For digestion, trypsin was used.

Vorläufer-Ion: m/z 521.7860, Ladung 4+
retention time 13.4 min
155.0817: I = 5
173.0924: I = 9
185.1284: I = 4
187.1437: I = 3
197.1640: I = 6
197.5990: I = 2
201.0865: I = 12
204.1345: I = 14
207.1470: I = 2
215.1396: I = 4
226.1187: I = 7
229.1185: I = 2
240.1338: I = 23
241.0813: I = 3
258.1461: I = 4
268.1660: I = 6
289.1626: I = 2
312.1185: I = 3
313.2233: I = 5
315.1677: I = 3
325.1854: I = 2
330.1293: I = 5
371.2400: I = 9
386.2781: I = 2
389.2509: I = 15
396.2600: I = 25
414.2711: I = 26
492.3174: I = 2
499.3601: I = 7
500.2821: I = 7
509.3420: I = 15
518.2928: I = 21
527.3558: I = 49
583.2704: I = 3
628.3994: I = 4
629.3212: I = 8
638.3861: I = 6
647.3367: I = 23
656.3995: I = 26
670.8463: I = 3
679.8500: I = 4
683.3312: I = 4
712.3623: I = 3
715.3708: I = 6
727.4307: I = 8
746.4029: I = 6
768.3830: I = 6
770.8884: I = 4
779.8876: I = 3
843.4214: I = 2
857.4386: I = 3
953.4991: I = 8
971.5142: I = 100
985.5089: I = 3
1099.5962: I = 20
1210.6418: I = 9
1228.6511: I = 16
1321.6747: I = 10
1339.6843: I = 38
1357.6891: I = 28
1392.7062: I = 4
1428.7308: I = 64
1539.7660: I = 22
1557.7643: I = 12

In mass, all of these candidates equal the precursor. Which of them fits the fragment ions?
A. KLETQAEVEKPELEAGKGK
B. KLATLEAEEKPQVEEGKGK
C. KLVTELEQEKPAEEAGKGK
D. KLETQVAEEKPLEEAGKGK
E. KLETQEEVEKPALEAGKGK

B = KLATLEAEEKPQVEEGKGK. In terms of matched b and y ions, the counts are 3 for A, 17 for B, 3 for C, 4 for D and 3 for E.

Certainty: very strong, 99%
Peaks accounted for: 204.13 (y2) | 389.25 (y4) | 518.29 (y5) | 647.34 (y6) | 746.40 (y7) | 971.51 (y9) | 1099.60 (y10) | 1228.65 (y11) | 1357.69 (y12) | 1428.73 (y13) | 1557.76 (y14) | 313.22 (b3) | 414.27 (b4) | 527.36 (b5) | 656.40 (b6) | 727.43 (b7) | 985.51 (b9) | 371.24 (y4-H2O) | 500.28 (y5-H2O) | 629.32 (y6-H2O) | 315.17 (y6-H2O^2+) | 857.44 (y8-NH3) | 953.50 (y9-H2O) | 1210.64 (y11-H2O) | 1339.68 (y12-H2O) | 670.85 (y12-NH3^2+) | 1539.77 (y14-H2O) | 770.89 (y14-NH3^2+) | 396.26 (b4-H2O) | 509.34 (b5-H2O) | 638.39 (b6-H2O) | 386.28 (a4) | 499.36 (a5) | 628.40 (a6) | 155.08 (internal-AT-H2O) | 173.09 (internal-AT) | 185.13 (internal-LA) | 187.14 (internal-TL-CO) | 201.09 (internal-EA) | 215.14 (internal-TL) | 226.12 (internal-PQ) | 229.12 (internal-VE) | 240.13 (internal-EK-H2O) | 258.15 (internal-EK) | 312.12 (internal-EAE-H2O) | 325.19 (internal-PQV) | 330.13 (internal-EAE) | 583.27 (internal-PQVEE)